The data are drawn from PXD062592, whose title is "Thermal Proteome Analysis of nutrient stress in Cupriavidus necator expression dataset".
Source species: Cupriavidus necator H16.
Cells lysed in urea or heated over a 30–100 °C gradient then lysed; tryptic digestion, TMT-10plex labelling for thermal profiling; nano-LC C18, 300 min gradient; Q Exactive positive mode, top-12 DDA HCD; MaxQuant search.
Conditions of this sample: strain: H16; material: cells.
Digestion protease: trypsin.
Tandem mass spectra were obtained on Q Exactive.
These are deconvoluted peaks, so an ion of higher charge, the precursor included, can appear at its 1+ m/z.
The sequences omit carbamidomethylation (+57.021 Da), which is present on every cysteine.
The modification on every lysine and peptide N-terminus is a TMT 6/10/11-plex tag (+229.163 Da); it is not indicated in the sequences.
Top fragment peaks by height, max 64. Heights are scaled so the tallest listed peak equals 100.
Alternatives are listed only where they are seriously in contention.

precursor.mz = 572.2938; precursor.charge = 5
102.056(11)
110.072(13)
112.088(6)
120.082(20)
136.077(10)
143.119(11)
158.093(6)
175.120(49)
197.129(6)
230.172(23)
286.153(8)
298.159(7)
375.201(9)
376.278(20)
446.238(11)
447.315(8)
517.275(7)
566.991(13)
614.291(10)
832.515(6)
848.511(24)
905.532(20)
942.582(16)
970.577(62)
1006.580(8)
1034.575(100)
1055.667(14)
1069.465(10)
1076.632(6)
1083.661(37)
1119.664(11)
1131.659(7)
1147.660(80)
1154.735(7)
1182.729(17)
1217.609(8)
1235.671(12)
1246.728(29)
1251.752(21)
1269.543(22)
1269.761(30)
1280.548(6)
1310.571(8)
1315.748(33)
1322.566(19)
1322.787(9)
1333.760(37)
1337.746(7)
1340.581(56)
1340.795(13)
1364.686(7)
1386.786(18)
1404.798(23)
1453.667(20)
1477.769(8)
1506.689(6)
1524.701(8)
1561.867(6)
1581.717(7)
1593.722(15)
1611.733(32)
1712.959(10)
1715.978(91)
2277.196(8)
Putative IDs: {"M(+15.99)NKGELVSAIAAEAELSNAAAER with a calcium ion in place of two protons (+37.947 Da) (unlocalised)": "90%"}
Measured neutral mass: 2856.433 Da
Assignments:
102.056(11) (immonium E)
110.072(13) (n/a)
112.088(6) (immonium R-NH3)
120.082(20) (n/a)
136.077(10) (n/a)
143.119(11) (n/a)
158.093(6) (y1-NH3)
175.120(49) (y1)
197.129(6) (n/a)
230.172(23) (tag ion)
286.153(8) (y2-H2O)
298.159(7) (n/a)
375.201(9) (y3)
376.278(20) (n/a)
446.238(11) (y4)
447.315(8) (n/a)
517.275(7) (y5)
566.991(13) (n/a)
614.291(10) (y6-NH3)
832.515(6) (n/a)
848.511(24) (b3)
905.532(20) (b4)
942.582(16) (n/a)
970.577(62) (b5-CH4SO)
1006.580(8) (a5)
1034.575(100) (b5)
1055.667(14) (n/a)
1069.465(10) (y10)
1076.632(6) (n/a)
1083.661(37) (b6-CH4SO)
1119.664(11) (a6)
1131.659(7) (n/a)
1147.660(80) (b6)
1154.735(7) (n/a)
1182.729(17) (b7-CH4SO)
1217.609(8) (n/a)
1235.671(12) (n/a)
1246.728(29) (b7)
1251.752(21) (n/a)
1269.543(22) (y12)
1269.761(30) (b8-CH4SO)
1280.548(6) (n/a)
1310.571(8) (n/a)
1315.748(33) (b8-H2O)
1322.566(19) (y13-H2O)
1322.787(9) (n/a)
1333.760(37) (b8)
1337.746(7) (n/a)
1340.581(56) (y13)
1340.795(13) (b9-CH4SO)
1364.686(7) (n/a)
1386.786(18) (b9-H2O)
1404.798(23) (b9)
1453.667(20) (y14)
1477.769(8) (n/a)
1506.689(6) (y15-H2O)
1524.701(8) (y15)
1561.867(6) (n/a)
1581.717(7) (n/a)
1593.722(15) (y16-H2O)
1611.733(32) (y16)
1712.959(10) (n/a)
1715.978(91) (n/a)
2277.196(8) (b18-CH4SO)